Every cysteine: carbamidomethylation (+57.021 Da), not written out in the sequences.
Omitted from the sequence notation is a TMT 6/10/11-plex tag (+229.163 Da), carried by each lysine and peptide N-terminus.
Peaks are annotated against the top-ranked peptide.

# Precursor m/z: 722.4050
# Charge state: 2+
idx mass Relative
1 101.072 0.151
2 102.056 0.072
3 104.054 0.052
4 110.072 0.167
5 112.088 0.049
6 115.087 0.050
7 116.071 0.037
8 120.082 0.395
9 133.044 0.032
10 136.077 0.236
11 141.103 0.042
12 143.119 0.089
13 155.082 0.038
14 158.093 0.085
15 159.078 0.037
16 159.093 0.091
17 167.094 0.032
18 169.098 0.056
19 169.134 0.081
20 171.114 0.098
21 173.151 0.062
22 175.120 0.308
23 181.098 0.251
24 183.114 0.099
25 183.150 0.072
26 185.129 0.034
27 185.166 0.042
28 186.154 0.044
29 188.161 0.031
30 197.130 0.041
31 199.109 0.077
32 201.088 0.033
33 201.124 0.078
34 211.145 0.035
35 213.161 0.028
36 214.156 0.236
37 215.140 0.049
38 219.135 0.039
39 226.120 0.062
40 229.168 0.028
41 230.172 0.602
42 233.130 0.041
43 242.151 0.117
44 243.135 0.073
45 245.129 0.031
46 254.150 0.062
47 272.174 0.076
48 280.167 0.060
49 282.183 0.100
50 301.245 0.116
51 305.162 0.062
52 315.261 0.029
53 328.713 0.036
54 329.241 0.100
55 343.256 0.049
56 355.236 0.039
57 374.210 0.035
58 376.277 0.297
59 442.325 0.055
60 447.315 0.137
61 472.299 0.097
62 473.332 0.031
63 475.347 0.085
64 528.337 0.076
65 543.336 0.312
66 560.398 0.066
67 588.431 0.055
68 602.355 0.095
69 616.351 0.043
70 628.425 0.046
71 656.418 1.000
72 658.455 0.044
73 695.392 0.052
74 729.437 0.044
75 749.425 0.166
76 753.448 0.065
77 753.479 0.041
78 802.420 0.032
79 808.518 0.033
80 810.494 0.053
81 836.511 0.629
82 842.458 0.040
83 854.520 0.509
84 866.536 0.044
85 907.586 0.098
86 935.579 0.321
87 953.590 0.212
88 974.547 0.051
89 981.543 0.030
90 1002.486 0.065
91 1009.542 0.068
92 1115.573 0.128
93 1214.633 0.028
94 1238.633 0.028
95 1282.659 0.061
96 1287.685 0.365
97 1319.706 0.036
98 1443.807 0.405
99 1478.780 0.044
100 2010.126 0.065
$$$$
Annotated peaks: Imm-R-NH3 at 112.088, Imm-F at 120.082, Imm-C(cam) at 133.044, Imm-Y at 136.077, y(1)-NH3 at 158.093, y(1) at 175.120, whole tag at 230.172, a(1) at 301.245, y(2)-NH3 at 305.162, b(1) at 329.241, b(2) at 442.325, b(3) at 602.355, y(5) at 695.392, b(4) at 749.425, y(6) at 842.458, a(6) at 981.543, y(7) at 1002.486, b(6) at 1009.542, y(8) at 1115.573, prec at 1443.807
Interpretation: VLCFPYIFR (confidence 0.85)
Mods: only the fixed ones; Calculated monoisotopic mass: 1442.7947 Da; Share of listed intensity explained: 27%; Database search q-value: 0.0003; From protein: Malic enzyme (NADP) (maeB, Q0KCX7); Location: 336-344; Organism: Cupriavidus necator; Observed mass: 1442.795 Da; Residues whose order the peaks leave open: P5-Y6, I7-F8

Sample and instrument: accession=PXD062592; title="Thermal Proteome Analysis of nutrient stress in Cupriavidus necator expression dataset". This sample is of Cupriavidus necator H16 origin. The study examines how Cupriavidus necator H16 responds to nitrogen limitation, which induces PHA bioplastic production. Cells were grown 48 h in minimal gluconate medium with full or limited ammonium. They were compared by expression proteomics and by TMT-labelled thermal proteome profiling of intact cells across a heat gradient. Conditions of this sample: strain: H16; material: cells. The peptides result from digestion with trypsin. Note that the instrument was Q Exactive. Charge deconvolution was applied to those fragments whose charge was readable.